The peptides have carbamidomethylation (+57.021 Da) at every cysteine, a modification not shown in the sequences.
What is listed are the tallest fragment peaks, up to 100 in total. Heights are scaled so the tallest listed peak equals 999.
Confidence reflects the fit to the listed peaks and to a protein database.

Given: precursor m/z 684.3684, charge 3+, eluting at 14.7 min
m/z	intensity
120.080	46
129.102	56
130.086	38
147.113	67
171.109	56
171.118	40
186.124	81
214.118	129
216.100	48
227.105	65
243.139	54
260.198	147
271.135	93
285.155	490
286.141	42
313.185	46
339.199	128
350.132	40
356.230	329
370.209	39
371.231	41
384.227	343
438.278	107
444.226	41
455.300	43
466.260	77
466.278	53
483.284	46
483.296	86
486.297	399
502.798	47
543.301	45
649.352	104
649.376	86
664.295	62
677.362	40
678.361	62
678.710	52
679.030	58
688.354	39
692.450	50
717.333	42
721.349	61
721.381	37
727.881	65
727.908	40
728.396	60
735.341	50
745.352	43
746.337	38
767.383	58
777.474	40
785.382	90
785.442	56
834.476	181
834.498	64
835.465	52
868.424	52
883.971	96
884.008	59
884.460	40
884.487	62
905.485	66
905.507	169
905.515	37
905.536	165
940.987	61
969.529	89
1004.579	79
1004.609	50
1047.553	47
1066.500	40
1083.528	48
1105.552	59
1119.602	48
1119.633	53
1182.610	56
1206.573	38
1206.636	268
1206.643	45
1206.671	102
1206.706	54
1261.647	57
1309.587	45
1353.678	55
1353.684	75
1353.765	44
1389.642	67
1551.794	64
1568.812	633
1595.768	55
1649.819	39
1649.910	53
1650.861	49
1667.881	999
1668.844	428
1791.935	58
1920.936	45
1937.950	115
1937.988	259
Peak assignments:
y1 +K 147.113
y2 +I 260.198
y4 +PE 486.297
y5 +Y 649.352
y7 +GK 834.476
y8 +A 905.507
y9 +V 1004.579
y9 2+ 502.798
y10 +D 1119.602
y11 +S 1206.636
y12 +F 1353.684
y12 2+ 677.362
y13 2+ +T 727.881
y14 +N 1568.812
y15 +V 1667.881
y16 2+ +V 883.971
y17 2+ +N 940.987
y18 +G 1937.988
b3 +LGN 285.155
b4 +V 384.227
b5 +V 483.296
y1-H2O 129.102
y1-NH3 130.086
y3-H2O 371.231
y14-NH3 1551.794
y15-NH3 1650.861
y18-NH3 1920.936
b5-NH3 466.260
a4 356.230
a5 455.300
parent-H2O 3+ 678.361
GK internal 186.124
NV internal 214.118
NT internal 216.100
PE internal 227.105
DVA internal 286.141
NVV internal 313.185
GNVV internal 370.209
immonium F 120.080
Candidates, best first:
1. LGNVVNTFSDVAGKYPEIK (0.99)
Modifications: none
Monoisotopic mass: 2050.0735 Da
Mass error: +4.8 ppm
Backbone bonds with an ion: 16 of 18
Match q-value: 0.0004
Residues whose order the peaks leave open: G13-K14, P16-E17

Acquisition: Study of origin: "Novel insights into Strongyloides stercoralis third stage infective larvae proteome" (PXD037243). This sample is of Strongyloides stercoralis origin. Conditions of this sample: material: infective third-stage larvae (iL3); time: 3 days agar plate culture; extract: RapiGest SF in TEAB lysate, tryptic digest. Proteins were cut into peptides with trypsin. Data acquired on TripleTOF 5600.